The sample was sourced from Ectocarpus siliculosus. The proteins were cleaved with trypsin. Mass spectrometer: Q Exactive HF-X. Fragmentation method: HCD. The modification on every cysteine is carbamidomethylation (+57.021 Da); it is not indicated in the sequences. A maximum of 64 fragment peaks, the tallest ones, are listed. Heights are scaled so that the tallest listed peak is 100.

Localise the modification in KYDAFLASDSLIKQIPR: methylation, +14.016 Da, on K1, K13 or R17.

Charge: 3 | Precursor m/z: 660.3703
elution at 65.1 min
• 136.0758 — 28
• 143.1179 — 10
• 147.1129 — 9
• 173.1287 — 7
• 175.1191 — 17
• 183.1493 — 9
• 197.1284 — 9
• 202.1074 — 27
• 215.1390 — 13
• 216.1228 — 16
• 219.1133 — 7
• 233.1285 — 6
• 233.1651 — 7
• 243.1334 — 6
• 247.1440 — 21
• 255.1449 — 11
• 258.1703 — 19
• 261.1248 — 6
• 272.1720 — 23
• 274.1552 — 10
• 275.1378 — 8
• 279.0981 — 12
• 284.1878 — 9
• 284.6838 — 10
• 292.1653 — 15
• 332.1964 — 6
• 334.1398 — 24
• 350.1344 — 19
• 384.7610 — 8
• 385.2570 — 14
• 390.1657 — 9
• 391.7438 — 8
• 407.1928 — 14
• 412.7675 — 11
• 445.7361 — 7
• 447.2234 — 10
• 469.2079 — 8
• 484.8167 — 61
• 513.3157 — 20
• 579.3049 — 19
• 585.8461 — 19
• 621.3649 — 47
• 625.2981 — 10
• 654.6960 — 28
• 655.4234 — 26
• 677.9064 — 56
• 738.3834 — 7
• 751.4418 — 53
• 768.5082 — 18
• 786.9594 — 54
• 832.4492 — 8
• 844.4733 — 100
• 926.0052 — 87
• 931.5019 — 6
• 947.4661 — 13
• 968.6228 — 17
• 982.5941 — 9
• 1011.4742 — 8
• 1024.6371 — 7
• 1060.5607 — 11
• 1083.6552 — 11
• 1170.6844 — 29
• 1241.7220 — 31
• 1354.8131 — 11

The site that agrees with y1+ at 175.1191, y2+ at 272.1720 and y4+ at 513.3157 is K13 and not R17. ion(s): y8++ at 484.8167, y15++ at 844.4733 and y16++ at 926.0052 | fits: K13 | does not fit: K1. KYDAFLASDSLIK[+14.0157]QIPR, with K13 as the site.

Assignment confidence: 0.90
Matched peaks:
ion	m/z
Imm-Y	136.0758
y1+	175.1191
int. AF	219.1133
y2-NH3+	255.1449
y2+	272.1720
b2-H2O+	274.1552
b2-NH3+	275.1378
int. YD	279.0981
b2+	292.1653
int. AFL	332.1964
int. DAF	334.1398
int. YDA	350.1344
y6++	384.7610
y3+	385.2570
b3-NH3+	390.1657
b3+	407.1928
int. DAFL	447.2234
y8++	484.8167
y4+	513.3157
y10++	585.8461
y11++	621.3649
b5+	625.2981
precursor-NH3+++	654.6960
y5+	655.4234
y12++	677.9064
b6+	738.3834
y13++	751.4418
y6+	768.5082
y14++	786.9594
y15++	844.4733
y16++	926.0052
y8+	968.6228
b9+	1011.4742
y9+	1083.6552
y10+	1170.6844
y11+	1241.7220
y12+	1354.8131